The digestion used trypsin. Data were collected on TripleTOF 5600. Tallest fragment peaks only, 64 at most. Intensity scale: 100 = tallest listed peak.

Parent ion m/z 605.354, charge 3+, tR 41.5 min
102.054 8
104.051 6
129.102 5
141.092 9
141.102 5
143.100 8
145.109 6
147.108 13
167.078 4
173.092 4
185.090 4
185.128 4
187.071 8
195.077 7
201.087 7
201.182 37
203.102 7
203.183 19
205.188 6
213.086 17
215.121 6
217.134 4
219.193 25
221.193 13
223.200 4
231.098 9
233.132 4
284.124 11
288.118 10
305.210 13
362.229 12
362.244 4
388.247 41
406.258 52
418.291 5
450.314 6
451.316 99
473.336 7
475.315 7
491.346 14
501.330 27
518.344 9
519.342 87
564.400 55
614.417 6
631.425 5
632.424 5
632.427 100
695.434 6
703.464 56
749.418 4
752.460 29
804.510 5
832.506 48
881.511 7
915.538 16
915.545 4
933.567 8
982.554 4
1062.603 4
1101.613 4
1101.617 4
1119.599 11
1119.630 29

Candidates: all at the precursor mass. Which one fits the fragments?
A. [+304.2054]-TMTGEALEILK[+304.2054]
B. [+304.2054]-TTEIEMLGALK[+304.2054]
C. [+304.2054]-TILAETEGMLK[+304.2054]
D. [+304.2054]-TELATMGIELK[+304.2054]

[+304.2054]-TILAETEGMLK[+304.2054], candidate C.

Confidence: 99%
What each peak is: 451.32 -> y1, 564.40 -> y2, 695.43 -> y3, 752.46 -> y4, 881.51 -> y5, 982.55 -> y6, 406.26 -> b1, 519.34 -> b2, 632.43 -> b3, 703.46 -> b4, 832.51 -> b5, 933.57 -> b6, 1062.60 -> b7, 1119.63 -> b8, 501.33 -> b2-H2O, 614.42 -> b3-H2O, 915.55 -> b6-H2O, 1101.61 -> b8-H2O, 491.35 -> a2, 804.51 -> a5, 173.09 -> internal AE-CO, 185.13 -> internal LA, 187.07 -> internal EG, 201.09 -> internal AE, 203.10 -> internal ET-CO, 213.09 -> internal ET-H2O, 231.10 -> internal ET, 288.12 -> internal TEG, 102.05 -> E immonium, 104.05 -> M immonium, 305.21 -> intact tag